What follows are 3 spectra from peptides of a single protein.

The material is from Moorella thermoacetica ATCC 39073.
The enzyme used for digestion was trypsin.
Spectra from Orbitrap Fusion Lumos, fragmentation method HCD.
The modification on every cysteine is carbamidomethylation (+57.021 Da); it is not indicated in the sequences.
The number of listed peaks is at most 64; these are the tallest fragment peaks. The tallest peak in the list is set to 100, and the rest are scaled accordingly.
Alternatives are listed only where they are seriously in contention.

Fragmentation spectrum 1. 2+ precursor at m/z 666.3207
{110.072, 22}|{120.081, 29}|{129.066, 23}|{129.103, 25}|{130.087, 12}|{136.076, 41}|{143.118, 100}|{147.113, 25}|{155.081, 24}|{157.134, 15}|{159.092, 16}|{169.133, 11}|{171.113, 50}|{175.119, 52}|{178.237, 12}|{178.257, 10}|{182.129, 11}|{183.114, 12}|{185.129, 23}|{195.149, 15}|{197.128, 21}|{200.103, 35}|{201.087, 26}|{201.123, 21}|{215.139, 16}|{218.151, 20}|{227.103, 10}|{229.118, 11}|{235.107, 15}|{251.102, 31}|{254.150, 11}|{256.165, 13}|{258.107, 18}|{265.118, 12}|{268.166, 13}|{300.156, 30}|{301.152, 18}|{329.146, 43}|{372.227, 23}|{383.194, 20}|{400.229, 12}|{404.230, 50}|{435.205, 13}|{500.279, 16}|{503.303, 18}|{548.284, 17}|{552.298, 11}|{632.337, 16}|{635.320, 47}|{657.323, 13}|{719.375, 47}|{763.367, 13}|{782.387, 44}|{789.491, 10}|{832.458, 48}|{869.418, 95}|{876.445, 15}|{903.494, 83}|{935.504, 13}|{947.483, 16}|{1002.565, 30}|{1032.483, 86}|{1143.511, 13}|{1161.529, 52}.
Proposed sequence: GIEYSFSIMER [0.99]
Peak annotations: 120.08 -> imm. F, 136.08 -> imm. Y, 143.12 -> a2, 171.11 -> b2, 175.12 -> y1, 300.16 -> b3, 435.21 -> y3, 548.28 -> y4, 635.32 -> y5, 782.39 -> y6, 869.42 -> y7, 1032.48 -> y8, 1143.51 -> y9-H2O, 1161.53 -> y9

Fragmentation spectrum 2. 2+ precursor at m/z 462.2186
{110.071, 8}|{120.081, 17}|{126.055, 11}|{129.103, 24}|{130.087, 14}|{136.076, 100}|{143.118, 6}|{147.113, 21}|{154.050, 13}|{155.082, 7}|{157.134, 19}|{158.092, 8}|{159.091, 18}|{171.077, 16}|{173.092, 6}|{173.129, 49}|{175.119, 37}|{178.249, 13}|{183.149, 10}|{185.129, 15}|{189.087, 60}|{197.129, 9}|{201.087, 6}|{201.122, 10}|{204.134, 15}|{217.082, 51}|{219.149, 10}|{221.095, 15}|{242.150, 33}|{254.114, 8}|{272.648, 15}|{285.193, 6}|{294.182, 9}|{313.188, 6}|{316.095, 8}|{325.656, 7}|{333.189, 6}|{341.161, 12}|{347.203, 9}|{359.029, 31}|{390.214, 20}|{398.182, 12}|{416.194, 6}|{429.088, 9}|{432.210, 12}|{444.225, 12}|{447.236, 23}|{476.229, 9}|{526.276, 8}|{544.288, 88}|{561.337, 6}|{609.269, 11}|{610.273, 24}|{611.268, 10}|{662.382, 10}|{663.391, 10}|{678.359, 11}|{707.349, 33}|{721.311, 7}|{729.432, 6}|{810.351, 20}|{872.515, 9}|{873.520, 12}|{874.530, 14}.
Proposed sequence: SEYPGWGK [0.99]
Peak annotations: 129.10 -> y1-H2O, 130.09 -> y1-NH3, 136.08 -> imm. Y, 147.11 -> y1, 155.08 -> internal-PG, 159.09 -> imm. W, 189.09 -> a2, 204.13 -> y2, 217.08 -> b2, 272.65 -> y5 2+, 341.16 -> internal-PGW, 390.21 -> y3, 398.18 -> internal-PGWG, 447.24 -> y4, 544.29 -> y5, 707.35 -> y6

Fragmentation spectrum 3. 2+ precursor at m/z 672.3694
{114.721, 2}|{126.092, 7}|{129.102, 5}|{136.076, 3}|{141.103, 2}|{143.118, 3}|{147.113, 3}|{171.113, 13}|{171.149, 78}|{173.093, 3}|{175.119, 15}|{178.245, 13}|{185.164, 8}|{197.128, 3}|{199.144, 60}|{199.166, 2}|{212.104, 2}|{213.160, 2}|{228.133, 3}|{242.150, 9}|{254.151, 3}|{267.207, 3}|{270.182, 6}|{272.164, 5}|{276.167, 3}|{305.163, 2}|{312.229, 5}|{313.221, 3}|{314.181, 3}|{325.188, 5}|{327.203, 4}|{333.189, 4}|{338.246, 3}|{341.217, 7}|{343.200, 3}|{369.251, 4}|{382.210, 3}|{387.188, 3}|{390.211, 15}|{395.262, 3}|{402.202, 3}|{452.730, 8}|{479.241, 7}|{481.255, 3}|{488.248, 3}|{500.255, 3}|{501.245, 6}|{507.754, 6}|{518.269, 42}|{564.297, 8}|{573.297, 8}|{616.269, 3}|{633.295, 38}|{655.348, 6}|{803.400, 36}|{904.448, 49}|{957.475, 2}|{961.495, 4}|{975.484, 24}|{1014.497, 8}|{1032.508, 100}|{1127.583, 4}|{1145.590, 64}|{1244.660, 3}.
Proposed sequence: VVLGATK[+42.0106]DQGGTR [0.90]
Peak annotations: 126.09 -> imm. K(ac)-NH3, 143.12 -> imm. K(ac), 171.11 -> internal-LG, 171.15 -> a2, 173.09 -> internal-AT, 175.12 -> y1, 185.16 -> internal-VL-CO, 199.14 -> b2, 213.16 -> internal-VL, 242.15 -> internal-LGA, 270.18 -> internal-VLG, 276.17 -> y2, 312.23 -> b3, 325.19 -> internal-ATK[+42.0106]-H2O, 333.19 -> y3, 341.22 -> internal-VLGA, 343.20 -> internal-ATK[+42.0106], 369.25 -> b4, 387.19 -> internal-TK[+42.0106]D, 390.21 -> y4, 402.20 -> y7 2+, 452.73 -> y8 2+, 479.24 -> y9-H2O 2+, 488.25 -> y9 2+, 500.26 -> y5-H2O, 501.25 -> y5-NH3, 507.75 -> y10-H2O 2+, 518.27 -> y5, 564.30 -> y11-H2O 2+, 573.30 -> y11 2+, 616.27 -> y6-NH3, 633.30 -> y6, 803.40 -> y7, 904.45 -> y8, 957.48 -> y9-H2O, 975.48 -> y9, 1014.50 -> y10-H2O, 1032.51 -> y10, 1127.58 -> y11-H2O, 1145.59 -> y11, 1244.66 -> y12

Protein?
Corrinoid/iron-sulfur protein small subunit (acsD, Q07341).

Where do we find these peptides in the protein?
VVLGATKDQGGTR (17-29), GIEYSFSIMER (223-233), SEYPGWGK (268-275).

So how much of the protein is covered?
Covered residues: 32/323 (10%).